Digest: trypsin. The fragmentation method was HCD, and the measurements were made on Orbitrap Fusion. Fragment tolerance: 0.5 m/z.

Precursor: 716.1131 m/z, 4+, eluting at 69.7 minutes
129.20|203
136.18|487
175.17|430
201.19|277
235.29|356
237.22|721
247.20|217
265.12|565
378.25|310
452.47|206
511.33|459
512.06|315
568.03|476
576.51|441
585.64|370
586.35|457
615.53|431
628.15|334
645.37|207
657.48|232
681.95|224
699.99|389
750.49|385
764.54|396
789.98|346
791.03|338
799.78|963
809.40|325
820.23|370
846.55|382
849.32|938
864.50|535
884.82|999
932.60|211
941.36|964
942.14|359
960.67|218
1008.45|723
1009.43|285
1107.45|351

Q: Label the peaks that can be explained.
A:
175.17  y1
645.37  y5
1008.45  y8
1107.45  y9
699.99  y12^2+
750.49  y13^2+
864.50  y15^2+
820.23  y21^3+
511.33  b8^2+
568.03  b9^2+
681.95  b11^2+
809.40  b14^2+
585.64  b15^3+
247.20  a2
136.18  immonium Y
1009.43  y8 13C

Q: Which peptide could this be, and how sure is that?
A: [Gln->pyro-Glu]-QYEPHRINIIDTPGHVDFTIEVER (0.99)

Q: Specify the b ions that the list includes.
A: b8, b9, b11, b14 and b15.

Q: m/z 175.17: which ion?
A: The signal at m/z 175.17 is annotated y1: the last residue (R), charge 1+.

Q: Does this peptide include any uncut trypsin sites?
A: 1; cleavage was missed after R6.

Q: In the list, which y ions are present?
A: y1, y5, y8, y9, y12, y13, y15 and y21.